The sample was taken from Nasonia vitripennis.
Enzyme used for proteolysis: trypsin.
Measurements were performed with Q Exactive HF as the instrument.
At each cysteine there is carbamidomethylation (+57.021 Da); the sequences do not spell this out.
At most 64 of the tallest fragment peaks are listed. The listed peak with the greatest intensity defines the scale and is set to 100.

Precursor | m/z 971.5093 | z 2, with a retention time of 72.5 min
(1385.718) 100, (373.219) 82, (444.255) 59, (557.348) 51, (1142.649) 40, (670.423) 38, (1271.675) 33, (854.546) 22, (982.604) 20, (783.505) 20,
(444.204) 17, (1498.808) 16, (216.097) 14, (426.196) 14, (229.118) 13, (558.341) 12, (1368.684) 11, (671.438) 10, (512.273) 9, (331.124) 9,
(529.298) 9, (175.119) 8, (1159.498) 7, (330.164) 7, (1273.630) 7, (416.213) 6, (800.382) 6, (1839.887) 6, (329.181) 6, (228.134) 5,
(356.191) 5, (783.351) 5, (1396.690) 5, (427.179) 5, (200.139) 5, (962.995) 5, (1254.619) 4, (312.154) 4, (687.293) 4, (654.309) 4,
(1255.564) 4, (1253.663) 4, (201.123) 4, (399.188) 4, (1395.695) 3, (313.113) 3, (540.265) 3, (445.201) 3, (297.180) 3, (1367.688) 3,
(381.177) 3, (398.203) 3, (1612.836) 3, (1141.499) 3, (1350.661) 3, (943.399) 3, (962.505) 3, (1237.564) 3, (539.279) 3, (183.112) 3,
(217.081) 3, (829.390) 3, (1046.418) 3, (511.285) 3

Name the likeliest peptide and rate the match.
IDTNINECQALILAPTR [high, 99%]

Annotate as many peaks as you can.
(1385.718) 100 [y12], (373.219) 82 [y3], (444.255) 59 [y4], (557.348) 51 [y5], (1142.649) 40 [y10], (670.423) 38 [y6], (1271.675) 33 [y11], (854.546) 22 [y8], (982.604) 20 [y9], (783.505) 20 [y7],
(444.204) 17 [b4], (1498.808) 16 [y13], (216.097) 14 [internal TN], (426.196) 14 [b4-H2O], (229.118) 13 [b2], (558.341) 12 [unknown], (1368.684) 11 [y12-NH3], (671.438) 10 [unknown], (512.273) 9 [unknown], (331.124) 9 [internal DTN],
(529.298) 9 [unknown], (175.119) 8 [y1], (1159.498) 7 [b10], (330.164) 7 [b3], (1273.630) 7 [unknown], (416.213) 6 [a4], (800.382) 6 [b7], (1839.887) 6 [unknown], (329.181) 6 [internal TNI], (228.134) 5 [internal NI],
(356.191) 5 [y3-NH3], (783.351) 5 [b7-NH3], (1396.690) 5 [unknown], (427.179) 5 [b4-NH3], (200.139) 5 [internal NI-CO], (962.995) 5 [parent-NH3^2+], (1254.619) 4 [unknown], (312.154) 4 [b3-H2O], (687.293) 4 [unknown], (654.309) 4 [b6-NH3],
(1255.564) 4 [b11-NH3], (1253.663) 4 [y11-H2O], (201.123) 4 [a2], (399.188) 4 [unknown], (1395.695) 3 [unknown], (313.113) 3 [internal DTN-H2O], (540.265) 3 [b5-NH3], (445.201) 3 [unknown], (297.180) 3 [unknown], (1367.688) 3 [unknown],
(381.177) 3 [unknown], (398.203) 3 [unknown], (1612.836) 3 [y14], (1141.499) 3 [b10-H2O], (1350.661) 3 [unknown], (943.399) 3 [unknown], (962.505) 3 [parent-H2O^2+], (1237.564) 3 [unknown], (539.279) 3 [b5-H2O], (183.112) 3 [unknown],
(217.081) 3 [internal DT], (829.390) 3 [unknown], (1046.418) 3 [unknown], (511.285) 3 [unknown]

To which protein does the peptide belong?
Eukaryotic initiation factor 4A (A0A7M7TC19), residues 112 to 128; it is shared, with other genes numbering 1.

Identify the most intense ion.
The identity of the m/z 1385.718 peak is y12: the last 12 residues (NECQALILAPTR), charge 1+.

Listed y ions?
y1, y3, y4, y5, y6, y7, y8, y9, y10, y11, y12, y13 and y14.

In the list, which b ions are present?
b2, b3, b4, b7 and b10.